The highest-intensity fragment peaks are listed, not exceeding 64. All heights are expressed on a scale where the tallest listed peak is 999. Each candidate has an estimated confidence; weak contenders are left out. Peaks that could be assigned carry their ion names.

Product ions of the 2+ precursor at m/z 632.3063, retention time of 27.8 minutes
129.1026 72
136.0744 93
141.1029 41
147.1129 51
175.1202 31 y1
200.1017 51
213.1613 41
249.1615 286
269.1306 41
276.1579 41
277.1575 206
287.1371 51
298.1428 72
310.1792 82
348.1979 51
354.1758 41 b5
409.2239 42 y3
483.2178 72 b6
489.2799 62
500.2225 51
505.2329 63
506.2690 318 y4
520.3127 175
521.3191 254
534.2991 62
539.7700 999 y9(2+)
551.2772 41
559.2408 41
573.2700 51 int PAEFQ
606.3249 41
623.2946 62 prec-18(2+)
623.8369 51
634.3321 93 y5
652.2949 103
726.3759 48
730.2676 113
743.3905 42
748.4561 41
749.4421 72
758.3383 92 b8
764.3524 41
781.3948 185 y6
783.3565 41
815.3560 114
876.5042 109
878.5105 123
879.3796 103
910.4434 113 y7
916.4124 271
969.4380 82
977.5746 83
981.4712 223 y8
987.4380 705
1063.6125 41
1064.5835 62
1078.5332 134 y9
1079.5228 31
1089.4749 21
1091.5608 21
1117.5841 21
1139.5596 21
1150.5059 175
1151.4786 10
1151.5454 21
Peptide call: GGAPAEFQPSFR (confidence 0.99)
Modifications: none; Formula: C57H82N16O17; Precursor error: -5.0 ppm; Matched intensity: 35%; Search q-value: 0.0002; Observed mass: 1262.598 Da

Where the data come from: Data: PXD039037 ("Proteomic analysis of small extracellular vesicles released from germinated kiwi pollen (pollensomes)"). Sample organism: Actinidia chinensis. Extracellular vesicles (pollensomes) were isolated from the medium of kiwi pollen germinated in vitro and profiled by proteomics. The aim was to characterise the vesicle proteome and its markers such as ALIX homolog. Sample conditions: material: extracellular vesicles from pollen; treatment: germinated pollen; medium: germination medium (10% sucrose, boric acid, calcium nitrate). The proteins underwent trypsin digestion. Measurements were performed with TripleTOF 6600 as the instrument.